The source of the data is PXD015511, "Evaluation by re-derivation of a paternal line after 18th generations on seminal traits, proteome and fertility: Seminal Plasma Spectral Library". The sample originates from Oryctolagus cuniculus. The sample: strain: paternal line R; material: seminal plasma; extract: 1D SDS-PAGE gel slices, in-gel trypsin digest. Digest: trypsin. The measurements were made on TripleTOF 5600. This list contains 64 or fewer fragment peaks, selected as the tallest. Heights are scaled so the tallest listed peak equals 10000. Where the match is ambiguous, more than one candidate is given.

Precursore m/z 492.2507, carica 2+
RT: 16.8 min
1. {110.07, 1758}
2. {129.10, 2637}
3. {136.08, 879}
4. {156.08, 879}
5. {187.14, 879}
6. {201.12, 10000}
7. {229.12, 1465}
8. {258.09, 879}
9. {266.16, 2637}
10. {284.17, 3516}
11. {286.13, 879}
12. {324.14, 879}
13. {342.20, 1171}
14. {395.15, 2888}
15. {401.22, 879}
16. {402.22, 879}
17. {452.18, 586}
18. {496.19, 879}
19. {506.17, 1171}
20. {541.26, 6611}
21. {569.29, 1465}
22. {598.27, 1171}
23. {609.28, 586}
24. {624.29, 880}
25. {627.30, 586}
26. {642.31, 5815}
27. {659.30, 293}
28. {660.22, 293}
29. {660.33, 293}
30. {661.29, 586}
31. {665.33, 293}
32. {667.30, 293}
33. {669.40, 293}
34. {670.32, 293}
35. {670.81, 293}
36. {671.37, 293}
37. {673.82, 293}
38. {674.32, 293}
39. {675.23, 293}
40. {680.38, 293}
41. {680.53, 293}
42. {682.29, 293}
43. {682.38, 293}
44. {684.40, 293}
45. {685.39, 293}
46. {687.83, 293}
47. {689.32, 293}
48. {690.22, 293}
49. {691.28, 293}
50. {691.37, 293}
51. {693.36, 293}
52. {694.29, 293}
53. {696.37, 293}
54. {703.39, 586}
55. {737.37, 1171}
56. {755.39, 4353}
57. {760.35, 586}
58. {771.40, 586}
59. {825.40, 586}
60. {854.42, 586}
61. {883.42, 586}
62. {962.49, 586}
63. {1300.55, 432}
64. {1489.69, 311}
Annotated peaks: [(284.17, "y2 +HK"), (541.26, "y4 +PC(cam)"), (642.31, "y5 +T"), (755.39, "y6 +L"), (229.12, "b2 +DL"), (342.20, "b3 +L"), (129.10, "y1-H2O"), (266.16, "y2-H2O"), (624.29, "y5-H2O"), (737.37, "y6-H2O"), (201.12, "a2"), (395.15, "internal PC(cam)H"), (110.07, "imm H")]
Leading candidate: DLLTPC(cam)HK (probable, 95%)
Modified residues: carbamidomethylation on C6
Chemical formula: C42H70N12O13S
Monoisotopic mass: 982.4906 Da
Error: -3.8 ppm
Matched intensity: 63%
Bond coverage: 4 of 7
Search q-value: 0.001
Measured neutral mass: 982.487 Da
Residues the ladder does not order: D1-L2, P5-C6, H7-K8